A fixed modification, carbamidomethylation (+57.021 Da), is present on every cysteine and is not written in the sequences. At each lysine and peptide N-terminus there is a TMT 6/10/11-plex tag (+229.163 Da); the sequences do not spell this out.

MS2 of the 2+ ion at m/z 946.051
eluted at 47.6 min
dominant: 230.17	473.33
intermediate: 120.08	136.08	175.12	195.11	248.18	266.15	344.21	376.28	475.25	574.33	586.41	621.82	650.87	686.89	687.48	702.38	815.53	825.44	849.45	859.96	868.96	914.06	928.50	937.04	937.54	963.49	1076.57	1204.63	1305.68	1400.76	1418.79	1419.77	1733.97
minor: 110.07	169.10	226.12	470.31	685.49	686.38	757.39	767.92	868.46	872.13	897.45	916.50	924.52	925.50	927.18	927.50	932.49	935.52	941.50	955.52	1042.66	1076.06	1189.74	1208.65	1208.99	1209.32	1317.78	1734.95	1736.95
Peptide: NMVQFNLQTLPK
Confidence in the match: secure, 99%
Alternative assignments: -
Mods: only the fixed ones
Elemental formula: C80[13C]8H145N19[15N]2O22S
Theoretical neutral mass: 1890.0803 Da
Intensity explained: 59%
Backbone bonds with an ion: 11 of 11
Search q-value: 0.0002
Measured neutral mass: 1890.087 Da
Identified fragments: y2 473.33, tag ion 230.17, y1 376.28, y3 586.41, precursor-NH3++ 937.54, b3 574.33, b4 702.38, b2 475.25, b7 1076.57, b1 344.21, b6 963.49, y9-NH3++ 650.87, b5 849.45, b10 1418.79, b8 1204.63, b9 1305.68, Imm-F 120.08, y5 815.53, b10-H2O 1400.76, precursor-H2O++ 937.04, y7 1042.66, y9 1317.78, y8 1189.74

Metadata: Sample from Rattus norvegicus. Recorded for this sample: material: adenohypophysis; multiplexed conditions: negative control and GnRH (gonadorelin) treated. Protease: trypsin. Fragment spectra were generated by HCD and measured on Q Exactive HF.